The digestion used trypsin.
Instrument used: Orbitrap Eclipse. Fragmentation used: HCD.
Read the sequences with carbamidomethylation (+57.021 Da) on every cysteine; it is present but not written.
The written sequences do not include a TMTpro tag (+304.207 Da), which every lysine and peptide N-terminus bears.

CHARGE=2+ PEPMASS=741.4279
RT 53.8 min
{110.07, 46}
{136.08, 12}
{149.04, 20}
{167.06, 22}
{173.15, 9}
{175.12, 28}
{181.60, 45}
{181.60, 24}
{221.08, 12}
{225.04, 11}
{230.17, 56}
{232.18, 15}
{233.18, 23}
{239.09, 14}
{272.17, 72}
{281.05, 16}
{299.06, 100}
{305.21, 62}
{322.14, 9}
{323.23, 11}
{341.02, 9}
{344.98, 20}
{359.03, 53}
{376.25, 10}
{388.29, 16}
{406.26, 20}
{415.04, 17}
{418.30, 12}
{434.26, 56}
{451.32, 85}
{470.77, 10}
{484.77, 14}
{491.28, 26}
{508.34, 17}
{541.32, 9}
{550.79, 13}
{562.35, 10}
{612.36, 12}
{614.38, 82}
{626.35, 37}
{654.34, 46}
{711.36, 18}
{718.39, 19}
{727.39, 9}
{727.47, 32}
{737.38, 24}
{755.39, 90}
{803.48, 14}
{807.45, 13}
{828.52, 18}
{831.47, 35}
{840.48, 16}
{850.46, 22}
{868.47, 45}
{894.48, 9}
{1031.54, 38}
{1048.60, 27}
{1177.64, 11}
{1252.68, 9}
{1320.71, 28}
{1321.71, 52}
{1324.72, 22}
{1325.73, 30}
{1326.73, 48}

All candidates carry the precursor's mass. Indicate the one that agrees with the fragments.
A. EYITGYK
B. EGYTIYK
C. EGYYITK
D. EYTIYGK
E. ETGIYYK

(B)

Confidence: 99%
Peak annotations:
136.08 imm. Y
305.21 intact tag
322.14 internal GYT
406.26 a1
434.26 b1
451.32 y1
491.28 b2
614.38 y2
626.35 a3
654.34 b3
727.39 a4
727.47 y3
737.38 b4-H2O
755.39 b4
828.52 y4
840.48 a5
850.46 b5-H2O
868.47 b5
1031.54 b6
1048.60 y6